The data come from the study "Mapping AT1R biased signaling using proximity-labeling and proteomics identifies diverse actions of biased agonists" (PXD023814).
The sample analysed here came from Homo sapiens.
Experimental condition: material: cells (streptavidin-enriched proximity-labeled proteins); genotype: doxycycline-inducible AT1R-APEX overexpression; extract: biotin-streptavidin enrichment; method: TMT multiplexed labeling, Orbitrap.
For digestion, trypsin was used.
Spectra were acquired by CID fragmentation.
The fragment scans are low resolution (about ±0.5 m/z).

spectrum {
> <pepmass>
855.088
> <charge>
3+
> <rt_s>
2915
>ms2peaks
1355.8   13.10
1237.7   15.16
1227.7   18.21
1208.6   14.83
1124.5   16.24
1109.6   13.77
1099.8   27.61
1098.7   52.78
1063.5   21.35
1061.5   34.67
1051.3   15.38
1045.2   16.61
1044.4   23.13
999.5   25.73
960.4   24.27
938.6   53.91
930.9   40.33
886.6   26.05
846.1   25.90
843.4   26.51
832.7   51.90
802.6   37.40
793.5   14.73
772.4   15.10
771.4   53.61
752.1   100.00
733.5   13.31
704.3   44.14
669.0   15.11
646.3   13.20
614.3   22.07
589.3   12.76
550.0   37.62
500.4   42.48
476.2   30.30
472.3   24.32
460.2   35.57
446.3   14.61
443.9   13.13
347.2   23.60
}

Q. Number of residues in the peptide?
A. The peptide is 21 residues long.

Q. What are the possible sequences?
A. (tmt)-TEPGGSQLVEQFTQQDLEDGR - very high

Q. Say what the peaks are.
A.
347.2 y3
476.2 y4
589.3 y5
704.3 y6
832.7 y7
960.4 y8
1061.5 y9
1208.6 y10
669.0 y11^2
733.5 y12^2
460.2 b2
886.6 b7
443.9 b7^2
999.5 b8
500.4 b8^2
1098.7 b9
550.0 b9^2
1227.7 b10
1355.8 b11
752.1 b12^2
802.6 b13^2
930.9 b15^2
793.5 b13-H2O^2
614.3 b4 or b10^2
1044.4 b17^2 or y9-NH3
1099.8 b9+i

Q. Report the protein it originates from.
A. Chondroitin sulfate proteoglycan 4 (CSPG4, Q6UVK1), residues 2102 to 2122.

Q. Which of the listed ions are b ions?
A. b2, b7, b8, b9, b10, b11, b12, b13 and b15.

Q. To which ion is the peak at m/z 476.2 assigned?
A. m/z 476.2 is identified as y4, representing the last 4 residues (EDGR), charge 1+.

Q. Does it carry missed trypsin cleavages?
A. There are none.